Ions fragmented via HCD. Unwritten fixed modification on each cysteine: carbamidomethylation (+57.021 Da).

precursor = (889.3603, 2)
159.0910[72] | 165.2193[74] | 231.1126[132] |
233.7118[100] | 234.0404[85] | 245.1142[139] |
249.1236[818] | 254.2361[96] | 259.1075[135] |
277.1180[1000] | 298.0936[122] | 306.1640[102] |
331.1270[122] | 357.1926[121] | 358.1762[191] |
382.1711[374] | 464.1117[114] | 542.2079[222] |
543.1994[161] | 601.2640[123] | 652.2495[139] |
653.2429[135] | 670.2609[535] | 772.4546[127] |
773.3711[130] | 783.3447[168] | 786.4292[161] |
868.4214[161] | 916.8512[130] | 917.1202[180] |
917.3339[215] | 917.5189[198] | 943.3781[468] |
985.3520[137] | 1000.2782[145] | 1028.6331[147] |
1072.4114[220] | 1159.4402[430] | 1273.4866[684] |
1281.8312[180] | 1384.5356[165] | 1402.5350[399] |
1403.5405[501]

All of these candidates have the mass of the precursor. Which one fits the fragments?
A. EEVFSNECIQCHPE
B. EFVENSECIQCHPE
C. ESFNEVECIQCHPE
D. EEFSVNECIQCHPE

EFVENSECIQCHPE (B). Ion matches (b and y): 8 for A, 11 for B, 7 for C and 7 for D.

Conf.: 99%
Labelled peaks:
y2: 245.1142
y3: 382.1711
y4: 542.2079
y5: 670.2609
y6: 783.3447
y7: 943.3781
y8: 1072.4114
y9: 1159.4402
y10: 1273.4866
y11: 1402.5350
b2: 277.1180
y5-H2O: 652.2495
y5-NH3: 653.2429
y11-H2O: 1384.5356
b2-H2O: 259.1075
b3-H2O: 358.1762
b5-H2O: 601.2640
a2: 249.1236
int. ENS: 331.1270
y11 iso1: 1403.5405